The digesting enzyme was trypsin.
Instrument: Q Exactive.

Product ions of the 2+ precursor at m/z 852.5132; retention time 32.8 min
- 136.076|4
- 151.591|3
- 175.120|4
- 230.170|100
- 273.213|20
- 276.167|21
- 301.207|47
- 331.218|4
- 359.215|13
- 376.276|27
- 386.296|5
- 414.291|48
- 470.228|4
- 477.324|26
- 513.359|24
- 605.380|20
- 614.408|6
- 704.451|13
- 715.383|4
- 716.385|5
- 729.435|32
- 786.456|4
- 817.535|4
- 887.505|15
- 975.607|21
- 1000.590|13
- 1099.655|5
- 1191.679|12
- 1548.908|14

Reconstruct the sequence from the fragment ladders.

The neutral mass calculated from the precursor m/z 852.5132 and charge 2+ is 1703.012 Da.

y series | from C-terminus | start H2O + H+ (19.018):
y1 376.276: +357.258 = K(+229.16)
y2 477.324: +101.048 = T
y3 605.380: +128.056 = Q
y4 704.451: +99.071 = V
y5 817.535: +113.084 = L/I
y7 975.607: +158.072 = possibly A + S, or G + T
y9 1191.679: +216.072 = possibly D + T, or E + S
From the last y ion to the whole peptide (MH+): 512.34 = a gap, not read here

With a proton (1.007) as the starting point, the b ladder from the N-terminus reads:
b1 301.207: +300.200 = A with the terminal +229.16
b2 414.291: +113.084 = L/I
b3 513.359: +99.068 = V
b4 614.408: +101.049 = T
b5 729.435: +115.027 = maybe D
b6 786.456: +57.021 = G
b7 887.505: +101.049 = T
b8 1000.590: +113.085 = L/I
b9 1099.655: +99.065 = V
Gap from the last b ion to MH+ - H2O: 586.35 = a gap, not read here

That gives [+229.1629]-ALVT(115.027 Da)GTLVQTK[+229.1629]; these steps do not settle the rest. Read L as L or I.

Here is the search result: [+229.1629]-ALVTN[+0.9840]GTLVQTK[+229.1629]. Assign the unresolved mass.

115.027 = N[+0.9840] (calculated 115.027)
Peptide mass: 1703.023 Da (calculated).

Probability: 99%
Peak annotations: intact tag at 230.170 | b2 at 414.291 | b1 at 301.207 | b5 at 729.435 | y1 at 376.276 | y2 at 477.324 | b3 at 513.359 | y7 at 975.607 | y3 at 605.380 | a1 at 273.213 | b7 at 887.505 | y4 at 704.451 | b8 at 1000.590 | y9 at 1191.679 | b4 at 614.408 | a2 at 386.296 | b9 at 1099.655 | y5 at 817.535 | b6 at 786.456